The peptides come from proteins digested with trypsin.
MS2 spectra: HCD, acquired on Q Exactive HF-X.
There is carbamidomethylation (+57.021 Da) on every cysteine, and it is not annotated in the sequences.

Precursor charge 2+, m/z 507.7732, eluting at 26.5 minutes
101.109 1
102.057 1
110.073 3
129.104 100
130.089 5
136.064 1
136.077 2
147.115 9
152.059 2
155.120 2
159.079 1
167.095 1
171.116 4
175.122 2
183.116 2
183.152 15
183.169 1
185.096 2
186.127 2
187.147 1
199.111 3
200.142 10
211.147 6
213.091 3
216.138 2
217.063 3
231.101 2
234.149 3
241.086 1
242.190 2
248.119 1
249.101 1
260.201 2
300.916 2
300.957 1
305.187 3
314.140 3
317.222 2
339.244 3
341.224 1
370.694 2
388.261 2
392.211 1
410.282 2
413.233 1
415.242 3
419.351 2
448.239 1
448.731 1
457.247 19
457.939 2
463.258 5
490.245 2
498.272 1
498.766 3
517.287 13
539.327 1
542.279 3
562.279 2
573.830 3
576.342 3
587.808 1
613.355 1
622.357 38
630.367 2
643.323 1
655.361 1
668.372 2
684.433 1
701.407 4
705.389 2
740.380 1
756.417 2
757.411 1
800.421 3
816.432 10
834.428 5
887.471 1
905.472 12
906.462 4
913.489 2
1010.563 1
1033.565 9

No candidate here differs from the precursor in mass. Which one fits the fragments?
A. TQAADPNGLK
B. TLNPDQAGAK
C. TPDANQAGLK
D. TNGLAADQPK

Final answer: C, TPDANQAGLK. Matched b and y ions stand at 5 for A, 3 for B, 11 for C and 3 for D.

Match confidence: 0.99
What each peak is: [(147.115, "y_1"), (260.201, "y_2"), (317.222, "y_3"), (388.261, "y_4"), (630.367, "y_6"), (701.407, "y_7"), (816.432, "y_8"), (913.489, "y_9"), (457.247, "y_9^2"), (199.111, "b_2"), (314.140, "b_3"), (129.104, "y_1-H2O"), (130.089, "y_1-NH3"), (242.190, "y_2-H2O"), (448.239, "y_9-H2O^2"), (448.731, "y_9-NH3^2"), (171.116, "a_2"), (498.766, "parent-H2O^2"), (101.109, "Imm-K")]